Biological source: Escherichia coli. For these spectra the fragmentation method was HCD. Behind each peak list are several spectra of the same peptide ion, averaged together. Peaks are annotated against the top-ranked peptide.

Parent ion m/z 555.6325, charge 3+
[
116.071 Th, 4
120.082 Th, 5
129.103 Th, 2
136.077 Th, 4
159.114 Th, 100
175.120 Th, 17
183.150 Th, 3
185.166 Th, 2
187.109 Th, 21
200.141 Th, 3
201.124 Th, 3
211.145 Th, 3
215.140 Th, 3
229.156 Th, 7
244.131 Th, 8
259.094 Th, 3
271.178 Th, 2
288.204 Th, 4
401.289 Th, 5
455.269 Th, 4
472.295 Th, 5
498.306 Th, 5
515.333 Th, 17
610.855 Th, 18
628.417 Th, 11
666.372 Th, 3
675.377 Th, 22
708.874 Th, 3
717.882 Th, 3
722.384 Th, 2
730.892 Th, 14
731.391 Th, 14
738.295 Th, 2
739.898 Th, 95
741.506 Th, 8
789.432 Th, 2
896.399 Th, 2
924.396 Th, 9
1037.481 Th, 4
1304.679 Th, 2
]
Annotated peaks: 159.114 = a(2); 739.898 = y(12)++; 675.377 = y(11)++; 187.109 = b(2); 610.855 = y(10)++; 175.120 = y(1); 515.333 = y(4); 731.391 = y(12)-NH3++; 730.892 = y(12)-H2O++; 628.417 = y(5); 924.396 = b(8); 741.506 = y(6); 498.306 = y(4)-NH3; 401.289 = y(3); 288.204 = y(2); 1037.481 = b(9); 666.372 = y(11)-H2O++; 259.094 = internal-EE; 789.432 = y(13)++; 271.178 = y(2)-NH3; 896.399 = a(8)
Candidate peptides: {"SVEELNTELLNLLR plus a sodium ion in place of a proton (+21.982 Da), site not determined": 0.99}
Source protein: Large ribosomal subunit protein uL29 (rpmC, P0A7M6)
Protein positions: 10-23
Taxon: Escherichia coli